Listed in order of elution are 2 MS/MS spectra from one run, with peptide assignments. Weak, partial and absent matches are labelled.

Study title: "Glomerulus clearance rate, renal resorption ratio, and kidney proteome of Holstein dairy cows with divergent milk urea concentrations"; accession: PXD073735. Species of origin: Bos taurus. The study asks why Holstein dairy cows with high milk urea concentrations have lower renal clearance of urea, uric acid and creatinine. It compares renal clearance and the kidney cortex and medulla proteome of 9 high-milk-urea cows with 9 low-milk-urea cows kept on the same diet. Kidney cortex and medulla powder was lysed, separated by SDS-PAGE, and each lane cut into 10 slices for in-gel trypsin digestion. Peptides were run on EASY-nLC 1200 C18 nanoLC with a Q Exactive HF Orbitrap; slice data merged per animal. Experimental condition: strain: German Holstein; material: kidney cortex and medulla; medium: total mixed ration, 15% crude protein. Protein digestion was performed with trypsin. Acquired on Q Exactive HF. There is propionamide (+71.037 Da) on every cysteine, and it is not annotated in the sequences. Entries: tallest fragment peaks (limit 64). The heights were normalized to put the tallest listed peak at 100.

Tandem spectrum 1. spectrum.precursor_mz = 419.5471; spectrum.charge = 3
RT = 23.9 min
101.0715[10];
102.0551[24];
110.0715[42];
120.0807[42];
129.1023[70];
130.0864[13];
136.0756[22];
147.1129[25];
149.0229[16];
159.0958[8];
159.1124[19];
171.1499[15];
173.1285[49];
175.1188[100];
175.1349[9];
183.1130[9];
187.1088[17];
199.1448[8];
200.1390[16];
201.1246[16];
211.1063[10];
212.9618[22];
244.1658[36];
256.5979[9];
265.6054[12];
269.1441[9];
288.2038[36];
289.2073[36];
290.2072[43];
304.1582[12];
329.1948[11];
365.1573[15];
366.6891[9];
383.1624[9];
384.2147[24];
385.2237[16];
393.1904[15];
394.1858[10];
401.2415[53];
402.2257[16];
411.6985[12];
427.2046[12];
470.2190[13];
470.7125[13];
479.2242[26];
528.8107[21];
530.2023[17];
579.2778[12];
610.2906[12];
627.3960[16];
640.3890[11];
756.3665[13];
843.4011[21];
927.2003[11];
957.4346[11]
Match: not identified

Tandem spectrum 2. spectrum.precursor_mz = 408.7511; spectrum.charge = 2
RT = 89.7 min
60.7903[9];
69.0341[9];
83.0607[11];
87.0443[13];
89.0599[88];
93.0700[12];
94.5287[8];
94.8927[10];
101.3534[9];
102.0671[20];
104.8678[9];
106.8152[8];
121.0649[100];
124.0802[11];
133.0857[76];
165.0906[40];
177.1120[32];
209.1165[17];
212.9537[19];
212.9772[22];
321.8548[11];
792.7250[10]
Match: unassigned